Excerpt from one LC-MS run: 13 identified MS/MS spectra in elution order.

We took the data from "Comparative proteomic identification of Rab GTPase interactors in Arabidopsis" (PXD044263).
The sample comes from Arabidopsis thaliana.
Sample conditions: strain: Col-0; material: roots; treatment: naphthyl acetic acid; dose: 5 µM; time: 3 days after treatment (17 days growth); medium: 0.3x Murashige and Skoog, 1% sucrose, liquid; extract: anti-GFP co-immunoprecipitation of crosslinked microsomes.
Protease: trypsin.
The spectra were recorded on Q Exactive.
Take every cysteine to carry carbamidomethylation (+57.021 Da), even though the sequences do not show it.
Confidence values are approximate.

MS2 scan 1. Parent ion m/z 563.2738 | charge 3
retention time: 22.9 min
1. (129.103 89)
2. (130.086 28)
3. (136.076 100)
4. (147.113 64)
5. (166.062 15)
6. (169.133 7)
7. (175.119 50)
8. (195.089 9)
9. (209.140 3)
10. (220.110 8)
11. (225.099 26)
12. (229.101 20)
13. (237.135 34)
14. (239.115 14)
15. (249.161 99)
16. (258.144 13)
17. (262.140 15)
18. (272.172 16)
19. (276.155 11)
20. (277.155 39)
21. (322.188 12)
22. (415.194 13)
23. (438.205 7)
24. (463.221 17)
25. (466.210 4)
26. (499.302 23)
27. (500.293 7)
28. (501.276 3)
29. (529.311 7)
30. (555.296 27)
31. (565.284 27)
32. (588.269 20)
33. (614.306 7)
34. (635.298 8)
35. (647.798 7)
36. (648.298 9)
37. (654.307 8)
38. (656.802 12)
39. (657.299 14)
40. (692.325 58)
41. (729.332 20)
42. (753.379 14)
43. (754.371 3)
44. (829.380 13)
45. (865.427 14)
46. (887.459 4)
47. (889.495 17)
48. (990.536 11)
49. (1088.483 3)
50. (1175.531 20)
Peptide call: LYVHSATSHGATSNDK (99%)
PTMs: none
Explained intensity: 65%
Bonds covered: 9 of 15
Order not shown by the fragments: L1-Y2, S5-S8, A11-T12, S13-N14
Fragment matches:
y_1-H2O 129.10
y_1-NH3 130.09
immonium Y 136.08
y_1 147.11
int HG 195.09
int VH-CO 209.14
int HS 225.10
int VH 237.14
a_2 249.16
y_2 262.14
b_2 277.16
y_8^2+ 415.19
y_4 463.22
y_12^2+ 588.27
y_6 635.30
y_13-H2O^2+ 647.80
y_13-H2O^2+ iso1 648.30
y_13^2+ 656.80
y_13^2+ iso1 657.30
y_7 692.33
y_8 829.38
y_12 1175.53

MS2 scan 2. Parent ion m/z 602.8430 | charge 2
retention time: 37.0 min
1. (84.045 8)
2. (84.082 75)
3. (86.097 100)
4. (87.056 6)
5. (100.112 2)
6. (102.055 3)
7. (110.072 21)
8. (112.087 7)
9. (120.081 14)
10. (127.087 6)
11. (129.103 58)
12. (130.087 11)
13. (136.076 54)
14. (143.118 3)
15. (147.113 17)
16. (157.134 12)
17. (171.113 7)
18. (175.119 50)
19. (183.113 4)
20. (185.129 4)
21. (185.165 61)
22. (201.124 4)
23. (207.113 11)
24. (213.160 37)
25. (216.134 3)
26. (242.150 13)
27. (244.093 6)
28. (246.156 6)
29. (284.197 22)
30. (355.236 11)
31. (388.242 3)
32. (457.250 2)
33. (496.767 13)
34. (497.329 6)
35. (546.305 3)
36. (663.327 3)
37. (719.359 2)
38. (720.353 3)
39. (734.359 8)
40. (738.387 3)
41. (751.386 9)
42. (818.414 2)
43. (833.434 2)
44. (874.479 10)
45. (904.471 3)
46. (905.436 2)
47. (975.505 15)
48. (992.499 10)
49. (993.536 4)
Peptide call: LVAAVAYEGRR (99%)
PTMs: none
Explained intensity: 59%
Bonds covered: 7 of 10
Order not shown by the fragments: A6-E8, G9-R10
Fragment matches:
immonium E-H2O 84.05
immonium L/I 86.10
immonium E 102.06
immonium R-NH3 112.09
immonium Y 136.08
int VA-CO 143.12
int VA 171.11
y_1 175.12
a_2 185.17
b_2 213.16
int VAA 242.15
b_3 284.20
b_4 355.24
y_3 388.24
y_9^2+ 496.77
y_10^2+ 546.31
y_5-NH3 663.33
y_6-NH3 734.36
y_6 751.39
y_7-NH3 833.43
y_8-NH3 904.47
y_9-NH3 975.51

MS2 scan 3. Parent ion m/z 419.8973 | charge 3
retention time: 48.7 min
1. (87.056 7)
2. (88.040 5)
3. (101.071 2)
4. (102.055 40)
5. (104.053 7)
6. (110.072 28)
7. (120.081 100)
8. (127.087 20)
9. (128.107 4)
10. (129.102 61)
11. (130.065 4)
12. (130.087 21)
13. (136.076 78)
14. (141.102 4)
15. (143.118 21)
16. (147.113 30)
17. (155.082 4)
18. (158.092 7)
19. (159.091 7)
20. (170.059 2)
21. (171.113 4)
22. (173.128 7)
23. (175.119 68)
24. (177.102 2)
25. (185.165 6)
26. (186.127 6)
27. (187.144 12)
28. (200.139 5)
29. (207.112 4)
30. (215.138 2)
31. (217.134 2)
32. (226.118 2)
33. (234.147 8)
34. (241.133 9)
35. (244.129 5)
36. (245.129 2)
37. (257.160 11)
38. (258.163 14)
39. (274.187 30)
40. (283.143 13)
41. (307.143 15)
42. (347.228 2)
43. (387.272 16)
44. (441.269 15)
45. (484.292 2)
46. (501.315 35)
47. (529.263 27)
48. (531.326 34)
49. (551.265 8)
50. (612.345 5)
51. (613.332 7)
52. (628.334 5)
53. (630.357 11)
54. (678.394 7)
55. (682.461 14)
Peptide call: KDGIDVENIVR (99%)
PTMs: none
Explained intensity: 34%
Bonds covered: 7 of 10
Order not shown by the fragments: K1-D2, G3-D5
Fragment matches:
immonium N 87.06
immonium D 88.04
immonium E 102.06
y_1-NH3 158.09
y_1 175.12
b_2-H2O 226.12
b_2 244.13
y_2-NH3 257.16
y_2 274.19
b_3-H2O 283.14
y_3 387.27
y_4-NH3 484.29
y_4 501.32
b_5 529.26
y_5-H2O 612.35
y_5-NH3 613.33
b_6 628.33
y_5 630.36

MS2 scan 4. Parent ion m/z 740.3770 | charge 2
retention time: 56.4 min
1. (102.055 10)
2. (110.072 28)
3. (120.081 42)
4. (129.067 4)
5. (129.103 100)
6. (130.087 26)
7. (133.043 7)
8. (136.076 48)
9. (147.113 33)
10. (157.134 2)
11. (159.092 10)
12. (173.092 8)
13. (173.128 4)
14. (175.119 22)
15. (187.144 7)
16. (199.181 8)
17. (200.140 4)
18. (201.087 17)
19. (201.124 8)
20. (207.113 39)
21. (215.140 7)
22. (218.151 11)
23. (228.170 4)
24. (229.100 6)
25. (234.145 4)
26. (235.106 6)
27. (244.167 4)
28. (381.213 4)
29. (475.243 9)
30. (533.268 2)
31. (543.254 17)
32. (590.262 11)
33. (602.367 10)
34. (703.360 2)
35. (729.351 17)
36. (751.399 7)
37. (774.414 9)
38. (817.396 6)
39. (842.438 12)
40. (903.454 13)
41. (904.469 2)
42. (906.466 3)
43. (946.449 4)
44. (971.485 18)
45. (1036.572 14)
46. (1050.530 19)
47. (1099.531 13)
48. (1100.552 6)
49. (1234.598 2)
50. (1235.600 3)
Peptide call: GRDVDSVLEQYAK (99%)
PTMs: none
Explained intensity: 49%
Bonds covered: 7 of 12
Order not shown by the fragments: G1-D5, S6-V7
Fragment matches:
immonium E 102.06
y_1-H2O 129.10
y_1-NH3 130.09
immonium Y 136.08
y_1 147.11
y_2-H2O 200.14
y_2-NH3 201.12
y_2 218.15
y_3 381.21
b_5 543.25
y_12-NH3^2+ 703.36
b_7 729.35
y_6 751.40
b_8 842.44
b_9 971.49
b_10 1099.53

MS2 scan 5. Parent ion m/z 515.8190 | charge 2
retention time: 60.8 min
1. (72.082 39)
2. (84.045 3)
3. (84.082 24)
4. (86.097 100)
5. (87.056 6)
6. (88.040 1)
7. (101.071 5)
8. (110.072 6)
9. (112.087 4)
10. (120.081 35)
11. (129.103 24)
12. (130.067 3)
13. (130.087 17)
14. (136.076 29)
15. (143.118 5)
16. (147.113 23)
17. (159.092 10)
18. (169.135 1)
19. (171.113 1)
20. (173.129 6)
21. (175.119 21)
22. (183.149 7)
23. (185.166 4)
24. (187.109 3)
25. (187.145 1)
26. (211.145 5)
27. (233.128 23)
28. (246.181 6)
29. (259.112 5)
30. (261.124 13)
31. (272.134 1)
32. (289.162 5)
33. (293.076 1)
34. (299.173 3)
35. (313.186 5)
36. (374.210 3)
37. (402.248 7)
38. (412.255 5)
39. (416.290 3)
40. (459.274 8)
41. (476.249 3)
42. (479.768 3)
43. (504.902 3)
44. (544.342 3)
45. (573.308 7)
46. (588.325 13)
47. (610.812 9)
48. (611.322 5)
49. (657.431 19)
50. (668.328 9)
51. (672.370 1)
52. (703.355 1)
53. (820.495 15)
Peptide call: LPYLQAVVK (99%)
PTMs: none
Explained intensity: 71%
Bonds covered: 7 of 8
Order not shown by the fragments: A6-V7
Fragment matches:
immonium V 72.08
immonium Q-NH3 84.05
immonium K-NH3 84.08
immonium L/I 86.10
immonium Q 101.07
y_1-H2O 129.10
y_1-NH3 130.09
immonium Y 136.08
int AV-CO 143.12
y_1 147.11
int AV 171.11
a_2 183.15
b_2 211.15
int PY-CO 233.13
y_2 246.18
int PY 261.12
int QAV 299.17
int LQA 313.19
b_3 374.21
int LQAV 412.26
y_4 416.29
y_8^2+ 459.27
int YLQA 476.25
y_5 544.34
int PYLQA 573.31
y_6 657.43
int PYLQAV 672.37
y_7 820.50

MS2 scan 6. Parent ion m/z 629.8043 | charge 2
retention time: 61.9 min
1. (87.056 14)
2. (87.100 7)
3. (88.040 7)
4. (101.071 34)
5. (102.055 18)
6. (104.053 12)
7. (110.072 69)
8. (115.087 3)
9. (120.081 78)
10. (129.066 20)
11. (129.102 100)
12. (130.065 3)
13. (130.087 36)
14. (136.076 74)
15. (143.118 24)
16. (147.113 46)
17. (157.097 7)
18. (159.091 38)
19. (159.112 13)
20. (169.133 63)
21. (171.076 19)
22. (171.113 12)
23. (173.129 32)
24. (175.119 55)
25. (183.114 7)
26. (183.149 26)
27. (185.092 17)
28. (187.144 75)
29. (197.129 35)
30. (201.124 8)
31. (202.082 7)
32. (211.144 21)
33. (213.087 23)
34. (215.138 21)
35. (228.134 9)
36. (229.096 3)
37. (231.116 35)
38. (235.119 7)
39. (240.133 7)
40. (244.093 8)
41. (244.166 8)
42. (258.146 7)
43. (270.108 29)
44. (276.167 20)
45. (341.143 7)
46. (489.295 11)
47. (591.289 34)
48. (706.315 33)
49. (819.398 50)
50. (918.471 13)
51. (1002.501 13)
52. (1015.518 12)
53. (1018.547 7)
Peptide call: AGDPVLDWETR (99%)
PTMs: none
Explained intensity: 28%
Bonds covered: 8 of 10
Order not shown by the fragments: A1-G2, W8-E9
Fragment matches:
immonium D 88.04
a_2 101.07
immonium E 102.06
b_2 129.07
immonium W 159.09
y_1 175.12
b_3 244.09
int GDP 270.11
y_2 276.17
b_4 341.14
y_4 591.29
y_5 706.32
y_6 819.40
y_7 918.47
y_8 1015.52

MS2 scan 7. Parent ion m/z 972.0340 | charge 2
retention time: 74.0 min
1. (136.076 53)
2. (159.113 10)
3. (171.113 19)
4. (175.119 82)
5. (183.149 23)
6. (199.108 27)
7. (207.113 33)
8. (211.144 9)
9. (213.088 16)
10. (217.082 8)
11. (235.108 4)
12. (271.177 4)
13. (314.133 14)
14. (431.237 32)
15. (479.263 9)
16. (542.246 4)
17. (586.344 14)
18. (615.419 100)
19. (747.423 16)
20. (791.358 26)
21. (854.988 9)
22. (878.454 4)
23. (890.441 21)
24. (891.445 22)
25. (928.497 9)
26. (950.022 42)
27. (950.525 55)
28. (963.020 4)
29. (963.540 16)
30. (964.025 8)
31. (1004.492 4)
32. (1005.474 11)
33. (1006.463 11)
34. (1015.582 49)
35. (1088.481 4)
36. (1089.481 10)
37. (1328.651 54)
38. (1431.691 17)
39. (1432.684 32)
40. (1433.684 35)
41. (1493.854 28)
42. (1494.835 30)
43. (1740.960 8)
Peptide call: SFPTPLERPSTDLTLLR (90%)
PTMs: none
Explained intensity: 47%
Bonds covered: 5 of 16
Order not shown by the fragments: S1-F2, P3-E7, P9-D12, L13-L16
Fragment matches:
int PT-CO 171.11
y_1 175.12
int PL-CO 183.15
int PT 199.11
a_2 207.11
int PL 211.14
int TD 217.08
b_2 235.11
y_2-NH3 271.18
y_10^2+ 586.34
y_5 615.42
y_13-NH3^2+ 747.42
y_15^2+ 854.99
b_8 928.50
y_9 1015.58
b_12 1328.65

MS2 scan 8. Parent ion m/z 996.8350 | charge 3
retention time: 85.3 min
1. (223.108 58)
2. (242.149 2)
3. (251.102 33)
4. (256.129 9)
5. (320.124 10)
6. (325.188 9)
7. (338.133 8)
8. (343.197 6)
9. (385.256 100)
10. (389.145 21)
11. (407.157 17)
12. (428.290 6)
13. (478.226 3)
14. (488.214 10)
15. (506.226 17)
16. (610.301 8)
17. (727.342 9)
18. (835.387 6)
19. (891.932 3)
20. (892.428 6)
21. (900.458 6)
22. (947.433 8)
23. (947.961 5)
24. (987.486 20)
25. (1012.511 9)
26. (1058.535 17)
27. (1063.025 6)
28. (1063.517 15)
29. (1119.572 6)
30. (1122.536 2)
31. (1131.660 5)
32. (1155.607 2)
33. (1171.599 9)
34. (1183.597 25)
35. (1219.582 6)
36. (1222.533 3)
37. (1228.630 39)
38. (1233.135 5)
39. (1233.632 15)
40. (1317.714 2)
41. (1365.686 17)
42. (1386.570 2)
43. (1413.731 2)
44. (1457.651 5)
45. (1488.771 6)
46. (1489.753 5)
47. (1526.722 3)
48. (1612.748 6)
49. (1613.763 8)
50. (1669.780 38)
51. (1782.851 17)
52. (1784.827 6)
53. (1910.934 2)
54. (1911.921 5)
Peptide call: SYSSVVGALTLQLGSCHGLASSGQQDPLR (99%)
PTMs: only the fixed ones
Explained intensity: 79%
Bonds covered: 18 of 28
Order not shown by the fragments: S1-Y2, S4-V5, G7-A8, S15-C16, S22-D26, P27-R29
Fragment matches:
a_2 223.11
int LQ 242.15
b_2 251.10
b_3-H2O 320.12
int TLQ-H2O 325.19
b_3 338.13
int TLQ 343.20
y_3 385.26
b_4-H2O 407.16
b_5-H2O 506.23
y_16^2+ 835.39
y_17^2+ 891.93
y_8 900.46
y_18-NH3^2+ 947.43
y_9 987.49
y_19^2+ 1012.51
y_10 1058.54
y_20^2+ 1063.03
y_21^2+ 1119.57
y_11 1171.60
y_23^2+ 1183.60
y_12 1228.63
y_24^2+ 1233.14
y_24^2+ iso1 1233.63
y_13 1365.69
y_15 1612.75
y_15 iso1 1613.76
y_16 1669.78
y_17 1782.85
y_18 1910.93
y_18 iso1 1911.92

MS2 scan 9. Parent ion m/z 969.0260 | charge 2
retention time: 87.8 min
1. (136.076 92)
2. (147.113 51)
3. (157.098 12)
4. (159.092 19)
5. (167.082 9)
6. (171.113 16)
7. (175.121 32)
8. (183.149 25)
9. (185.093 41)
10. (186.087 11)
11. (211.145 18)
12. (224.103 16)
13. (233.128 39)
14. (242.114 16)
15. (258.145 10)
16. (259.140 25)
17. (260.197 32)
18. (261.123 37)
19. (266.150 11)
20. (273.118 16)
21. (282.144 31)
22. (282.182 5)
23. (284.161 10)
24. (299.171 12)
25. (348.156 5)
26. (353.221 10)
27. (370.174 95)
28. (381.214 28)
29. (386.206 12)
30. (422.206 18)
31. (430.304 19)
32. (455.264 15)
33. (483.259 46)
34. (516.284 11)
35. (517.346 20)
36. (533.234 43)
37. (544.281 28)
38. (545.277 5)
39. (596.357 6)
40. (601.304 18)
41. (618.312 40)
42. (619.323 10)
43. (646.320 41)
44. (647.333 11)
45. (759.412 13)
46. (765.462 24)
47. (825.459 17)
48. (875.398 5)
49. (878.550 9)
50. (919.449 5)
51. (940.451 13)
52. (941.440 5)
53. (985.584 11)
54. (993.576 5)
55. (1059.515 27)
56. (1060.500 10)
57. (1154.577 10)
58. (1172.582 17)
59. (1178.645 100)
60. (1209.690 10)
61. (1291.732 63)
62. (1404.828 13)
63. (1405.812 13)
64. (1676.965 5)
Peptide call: YPSGQIIGQDLFTSGIIK (98%)
PTMs: none
Explained intensity: 66%
Bonds covered: 11 of 17
Order not shown by the fragments: Y1-P2, G4-Q5, G8-Q9, F12-S14, G15-I16
Fragment matches:
immonium Y 136.08
y_1 147.11
int PS-CO 157.10
int PS-H2O 167.08
int IG 171.11
int PS 185.09
int GQ 186.09
int PSG-H2O 224.10
a_2 233.13
int PSG 242.11
int SGI 258.15
y_2 260.20
b_2 261.12
int SGQ 273.12
int GQI 299.17
b_3 348.16
int PSGQ 370.17
int SGQI 386.21
y_4 430.30
int PSGQI 483.26
b_5 533.23
b_6 646.32
b_7 759.41
y_7 765.46
y_8 878.55
y_9 993.58
b_10 1059.52
b_11-H2O 1154.58
b_11 1172.58
y_11 1178.65
y_12 1291.73
y_13 1404.83

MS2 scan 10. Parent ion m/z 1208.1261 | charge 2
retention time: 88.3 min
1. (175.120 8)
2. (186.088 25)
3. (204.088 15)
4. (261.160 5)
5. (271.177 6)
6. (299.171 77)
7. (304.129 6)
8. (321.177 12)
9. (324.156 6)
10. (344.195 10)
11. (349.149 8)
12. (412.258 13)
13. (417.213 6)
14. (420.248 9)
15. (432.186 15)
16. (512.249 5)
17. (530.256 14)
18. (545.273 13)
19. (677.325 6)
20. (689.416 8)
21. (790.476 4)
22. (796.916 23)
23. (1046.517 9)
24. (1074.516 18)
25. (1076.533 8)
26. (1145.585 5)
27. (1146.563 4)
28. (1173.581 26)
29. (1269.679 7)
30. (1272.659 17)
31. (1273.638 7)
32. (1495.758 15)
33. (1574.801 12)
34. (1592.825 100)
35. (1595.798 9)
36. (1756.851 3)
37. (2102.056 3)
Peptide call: NAILFTYPPEGSFTSTGLVVSSK (90%)
PTMs: none
Explained intensity: 62%
Bonds covered: 10 of 22
Order not shown by the fragments: N1-A2, F5-Y7, P9-E10, G11-S15, G17-V19, S21-K23
Fragment matches:
b_2 186.09
int LF 261.16
a_3 271.18
b_3 299.17
y_3 321.18
int PPE 324.16
b_4 412.26
y_4 420.25
y_7 689.42
y_8 790.48
y_16^2+ 796.92
b_10 1146.56
y_13 1269.68
b_12-NH3 1273.64
y_15 1495.76
y_16-H2O 1574.80
y_16 1592.83

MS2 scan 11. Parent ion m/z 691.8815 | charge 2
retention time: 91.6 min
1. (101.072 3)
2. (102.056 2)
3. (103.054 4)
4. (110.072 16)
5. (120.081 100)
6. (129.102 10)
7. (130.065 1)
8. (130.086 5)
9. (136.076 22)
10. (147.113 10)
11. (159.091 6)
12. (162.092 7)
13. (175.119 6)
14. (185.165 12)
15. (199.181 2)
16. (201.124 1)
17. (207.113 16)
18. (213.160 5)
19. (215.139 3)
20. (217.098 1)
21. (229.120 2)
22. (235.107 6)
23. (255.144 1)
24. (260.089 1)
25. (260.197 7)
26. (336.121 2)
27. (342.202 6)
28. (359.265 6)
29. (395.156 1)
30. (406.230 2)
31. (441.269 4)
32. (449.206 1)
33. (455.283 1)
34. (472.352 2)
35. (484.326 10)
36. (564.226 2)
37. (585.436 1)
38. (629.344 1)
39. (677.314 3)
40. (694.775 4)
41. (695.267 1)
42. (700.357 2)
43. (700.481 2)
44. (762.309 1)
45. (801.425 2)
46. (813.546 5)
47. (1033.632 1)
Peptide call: FSDGYLDLIVLK (99%)
PTMs: none
Explained intensity: 73%
Bonds covered: 8 of 11
Order not shown by the fragments: F1-S2, G4-Y5, L6-D7
Fragment matches:
immonium F 120.08
y_1-H2O 129.10
y_1-NH3 130.09
immonium Y 136.08
y_1 147.11
int IV-CO 185.17
int LD-CO 201.12
a_2 207.11
int IV 213.16
b_2-H2O 217.10
int LD 229.12
b_2 235.11
int SDG 260.09
y_2 260.20
int DGY 336.12
int LDL 342.20
y_3 359.27
int DLIV 441.27
int DGYL 449.21
y_4 472.35
y_5 585.44
y_7 813.55
y_9 1033.63

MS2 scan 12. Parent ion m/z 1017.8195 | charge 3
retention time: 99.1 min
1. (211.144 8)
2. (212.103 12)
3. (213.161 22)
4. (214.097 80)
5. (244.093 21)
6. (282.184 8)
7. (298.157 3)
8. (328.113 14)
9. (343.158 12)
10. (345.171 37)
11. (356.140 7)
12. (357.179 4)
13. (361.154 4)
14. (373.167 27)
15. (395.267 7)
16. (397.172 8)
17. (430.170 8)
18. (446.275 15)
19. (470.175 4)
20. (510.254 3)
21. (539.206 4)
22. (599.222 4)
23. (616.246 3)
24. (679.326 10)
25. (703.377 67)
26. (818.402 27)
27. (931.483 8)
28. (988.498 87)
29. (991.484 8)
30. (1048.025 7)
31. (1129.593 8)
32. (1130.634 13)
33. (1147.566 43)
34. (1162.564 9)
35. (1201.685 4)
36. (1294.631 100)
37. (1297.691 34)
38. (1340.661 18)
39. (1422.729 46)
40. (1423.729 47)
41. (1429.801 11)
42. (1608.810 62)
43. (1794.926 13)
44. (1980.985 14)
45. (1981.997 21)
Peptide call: WWNEINDLGESVWKFESLDQESLAR (99%)
PTMs: none
Explained intensity: 58%
Bonds covered: 12 of 24
Order not shown by the fragments: N3-E4, I5-L8, G9-E10, S11-V12, E16-S17, Q20-E21, S22-R25
Fragment matches:
int NE 244.09
a_2 345.17
int NEI 357.18
b_2 373.17
y_4 446.28
b_4-NH3 599.22
b_4 616.25
y_6 703.38
y_7 818.40
y_8 931.48
y_10 1147.57
y_11 1294.63
y_12 1422.73
y_12 iso1 1423.73
y_13 1608.81
y_15 1794.93
y_17 1980.99
y_17 iso1 1982.00

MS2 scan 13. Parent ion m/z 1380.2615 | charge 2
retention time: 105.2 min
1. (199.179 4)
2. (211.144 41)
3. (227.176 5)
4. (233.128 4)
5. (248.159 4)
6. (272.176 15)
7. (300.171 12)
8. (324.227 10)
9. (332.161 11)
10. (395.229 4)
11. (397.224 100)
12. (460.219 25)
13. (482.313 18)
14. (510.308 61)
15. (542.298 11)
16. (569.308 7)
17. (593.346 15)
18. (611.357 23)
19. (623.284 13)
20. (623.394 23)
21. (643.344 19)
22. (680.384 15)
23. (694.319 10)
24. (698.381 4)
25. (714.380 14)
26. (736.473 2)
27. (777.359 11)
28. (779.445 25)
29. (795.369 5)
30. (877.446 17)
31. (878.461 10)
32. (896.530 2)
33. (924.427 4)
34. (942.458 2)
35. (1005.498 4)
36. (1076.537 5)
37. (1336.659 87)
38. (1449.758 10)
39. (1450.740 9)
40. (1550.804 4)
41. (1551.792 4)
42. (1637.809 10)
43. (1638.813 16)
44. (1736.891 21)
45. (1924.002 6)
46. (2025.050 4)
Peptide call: LIPIWITSVVSTIPYAQYATFFTK (99%)
PTMs: none
Explained intensity: 71%
Bonds covered: 17 of 23
Order not shown by the fragments: I4-W5, T7-V9, P14-Y15, T23-K24
Fragment matches:
a_2 199.18
b_2 227.18
y_2 248.16
b_3 324.23
int PYA 332.16
y_3 395.23
int PIW 397.22
int PYAQ 460.22
int IPIW 510.31
y_4 542.30
int PIWIT 611.36
int PYAQY 623.28
b_5 623.39
y_5 643.34
int PYAQYA 694.32
y_6 714.38
b_6 736.47
y_7 877.45
y_8 1005.50
y_9 1076.54
y_11 1336.66
y_12 1449.76
y_13 1550.80
y_14 1637.81
y_14 iso1 1638.81
y_15 1736.89